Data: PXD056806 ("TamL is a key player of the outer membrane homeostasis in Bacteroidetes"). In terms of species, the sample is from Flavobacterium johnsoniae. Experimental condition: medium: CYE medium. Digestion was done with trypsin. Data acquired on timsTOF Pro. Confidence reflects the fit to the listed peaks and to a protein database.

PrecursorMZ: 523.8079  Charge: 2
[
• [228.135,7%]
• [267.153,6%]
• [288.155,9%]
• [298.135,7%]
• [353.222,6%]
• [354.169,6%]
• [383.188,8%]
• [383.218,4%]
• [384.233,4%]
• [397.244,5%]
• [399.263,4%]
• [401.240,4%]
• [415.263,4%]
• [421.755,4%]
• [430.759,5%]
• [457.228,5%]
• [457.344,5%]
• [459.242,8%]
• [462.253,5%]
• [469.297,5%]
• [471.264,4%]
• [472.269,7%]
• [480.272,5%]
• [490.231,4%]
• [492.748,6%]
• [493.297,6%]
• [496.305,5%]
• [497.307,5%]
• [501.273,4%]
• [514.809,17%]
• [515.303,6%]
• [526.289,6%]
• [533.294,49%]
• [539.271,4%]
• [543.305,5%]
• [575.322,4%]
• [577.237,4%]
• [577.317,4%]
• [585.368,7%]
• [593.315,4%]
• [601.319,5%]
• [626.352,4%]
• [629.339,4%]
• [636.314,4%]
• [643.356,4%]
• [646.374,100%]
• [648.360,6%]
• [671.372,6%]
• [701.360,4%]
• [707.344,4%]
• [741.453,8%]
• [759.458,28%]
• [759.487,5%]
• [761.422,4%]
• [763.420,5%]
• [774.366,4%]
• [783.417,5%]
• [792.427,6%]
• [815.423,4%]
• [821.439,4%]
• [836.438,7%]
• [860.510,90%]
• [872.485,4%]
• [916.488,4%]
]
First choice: SVTLLAESVK
Est. probability: 98%
Explained intensity: 60%
From protein: YceI-like domain-containing protein (SAMN05444388_101123, A0A1M5FVS6)
Cleavage: one end was not made by the enzyme
Peak identities: {"462.253": "y(4)", "533.294": "y(5)", "267.153": "y(5)++", "646.374": "y(6)", "759.458": "y(7)", "860.510": "y(8)", "430.759": "y(8)++", "288.155": "b(3)", "401.240": "b(4)", "585.368": "b(6)", "629.339": "y(6)-NH3", "741.453": "y(7)-H2O", "421.755": "y(8)-H2O++", "496.305": "b(5)-H2O", "783.417": "b(8)-H2O", "514.809": "precursor-H2O++", "515.303": "precursor-NH3++", "399.263": "internal TLLA"}